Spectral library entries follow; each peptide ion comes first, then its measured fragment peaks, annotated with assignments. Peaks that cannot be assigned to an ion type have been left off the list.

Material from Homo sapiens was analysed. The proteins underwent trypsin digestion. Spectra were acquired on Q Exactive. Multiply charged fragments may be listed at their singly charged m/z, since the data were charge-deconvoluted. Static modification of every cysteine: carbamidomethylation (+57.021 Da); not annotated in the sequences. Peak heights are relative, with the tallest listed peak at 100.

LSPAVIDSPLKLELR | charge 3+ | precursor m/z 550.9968
173.128 <100> a2
175.119 <71> y1
201.124 <30> b2
288.202 <55> y2
478.301 <21> y8^2
484.293 <59> y13^3
535.813 <17> y9^2
658.427 <13> y5
725.933 <23> y13^2
868.562 <16> y7
1070.614 <57> y9
1183.703 <92> y10
1282.778 <94> y11
1353.810 <97> y12
Probability: 99%

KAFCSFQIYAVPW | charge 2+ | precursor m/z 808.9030
120.081 <9> immonium F
133.043 <1> immonium C(cam)
136.076 <13> immonium Y
205.097 <13> y1
235.108 <1> int(SF)
302.150 <100> y2
491.743 <1> b8^2
723.336 <1> b6-H2O
741.334 <2> b6
869.389 <7> b7
982.472 <9> b8
1145.532 <2> b9
1216.574 <7> b10
1315.653 <5> b11
Probability: 99%